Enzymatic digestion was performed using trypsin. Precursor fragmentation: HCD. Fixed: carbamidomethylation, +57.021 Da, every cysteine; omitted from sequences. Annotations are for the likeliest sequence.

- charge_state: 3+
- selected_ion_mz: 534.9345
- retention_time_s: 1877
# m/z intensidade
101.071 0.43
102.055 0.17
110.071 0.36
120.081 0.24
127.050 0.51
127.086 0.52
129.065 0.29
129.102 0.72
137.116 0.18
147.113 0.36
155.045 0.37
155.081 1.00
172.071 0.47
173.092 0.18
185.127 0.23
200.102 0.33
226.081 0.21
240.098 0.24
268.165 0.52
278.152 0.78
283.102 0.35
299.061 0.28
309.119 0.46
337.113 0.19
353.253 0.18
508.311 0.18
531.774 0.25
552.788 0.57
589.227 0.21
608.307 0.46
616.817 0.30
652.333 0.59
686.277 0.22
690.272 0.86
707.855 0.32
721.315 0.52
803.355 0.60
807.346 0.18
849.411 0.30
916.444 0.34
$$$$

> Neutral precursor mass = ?
The neutral mass is 1601.782 Da, from (m/z − 1.00728) × 3.

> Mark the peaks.
147.113 [y1]; 278.152 [y2]; 721.315 [y6]; 849.411 [y7]; 552.788 [y10^2+]; 616.817 [y11^2+]; 652.333 [y12^2+]; 172.071 [b2]; 129.102 [y1-H2O]; 608.307 [y11-NH3^2+]; 707.855 [y13-NH3^2+]; 155.045 [b2-NH3]; 283.102 [b3-NH3]; 101.071 [imm. Q]; 102.055 [imm. E]

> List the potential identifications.
1. GNQAQAALKAEQDMK, very strong

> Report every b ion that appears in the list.
b2.

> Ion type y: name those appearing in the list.
y1, y2, y6, y7, y10, y11 and y12.

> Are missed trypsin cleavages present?
1 missed, following K9.

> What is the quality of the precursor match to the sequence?
The deviation from the calculated m/z of 534.9350 is -0.9 ppm.